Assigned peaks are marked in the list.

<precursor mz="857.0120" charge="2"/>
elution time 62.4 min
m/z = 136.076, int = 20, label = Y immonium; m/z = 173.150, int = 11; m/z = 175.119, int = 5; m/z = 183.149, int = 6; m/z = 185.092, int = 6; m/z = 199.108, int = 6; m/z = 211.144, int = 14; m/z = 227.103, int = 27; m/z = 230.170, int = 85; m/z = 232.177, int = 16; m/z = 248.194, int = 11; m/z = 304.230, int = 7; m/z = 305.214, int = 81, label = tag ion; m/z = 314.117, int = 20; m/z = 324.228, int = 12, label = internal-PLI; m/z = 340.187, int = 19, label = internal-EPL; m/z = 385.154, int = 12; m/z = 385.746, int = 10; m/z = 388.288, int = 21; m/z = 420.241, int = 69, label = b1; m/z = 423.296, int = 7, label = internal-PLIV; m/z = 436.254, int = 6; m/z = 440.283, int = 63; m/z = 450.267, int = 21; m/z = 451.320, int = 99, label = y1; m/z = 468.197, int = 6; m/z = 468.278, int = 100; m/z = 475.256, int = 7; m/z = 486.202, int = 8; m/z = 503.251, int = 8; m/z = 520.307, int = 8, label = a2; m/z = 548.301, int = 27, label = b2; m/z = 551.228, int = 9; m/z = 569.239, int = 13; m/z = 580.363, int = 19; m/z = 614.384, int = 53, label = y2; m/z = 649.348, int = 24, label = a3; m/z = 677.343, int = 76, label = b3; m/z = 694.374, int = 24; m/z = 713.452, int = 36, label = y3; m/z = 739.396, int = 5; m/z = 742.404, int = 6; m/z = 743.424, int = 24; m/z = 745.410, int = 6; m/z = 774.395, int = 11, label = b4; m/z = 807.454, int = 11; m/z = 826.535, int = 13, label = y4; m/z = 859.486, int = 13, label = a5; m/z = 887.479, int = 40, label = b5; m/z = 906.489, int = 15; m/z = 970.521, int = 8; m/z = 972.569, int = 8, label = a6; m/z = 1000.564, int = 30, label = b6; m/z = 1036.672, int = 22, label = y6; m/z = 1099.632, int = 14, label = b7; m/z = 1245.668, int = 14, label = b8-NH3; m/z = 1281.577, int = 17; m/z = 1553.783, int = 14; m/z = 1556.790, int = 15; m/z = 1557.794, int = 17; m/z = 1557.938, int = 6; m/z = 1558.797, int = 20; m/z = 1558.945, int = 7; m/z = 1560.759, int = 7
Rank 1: (+304.21)-DQEPLIVYK(+304.21)
Posterior probability: 99%
Also possible: none
Modified residues: a TMTpro tag on the N-terminus and a TMTpro tag on K9; Molecular formula: C67[13C]14H131N13[15N]4O22; Neutral mass: 1712.009 Da
Likely interfering peptide: (+304.21)-YPEIYYEK(+304.21) [z=2] - y2 580.363, b3 694.374, y3 743.424, b4 807.454, y4 906.489, b5 970.521

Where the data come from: Taxon: Arabidopsis thaliana. Experimental condition: material: seedlings; medium: MS solid medium. The digest was prepared with trypsin. These are HCD spectra acquired on Q Exactive HF.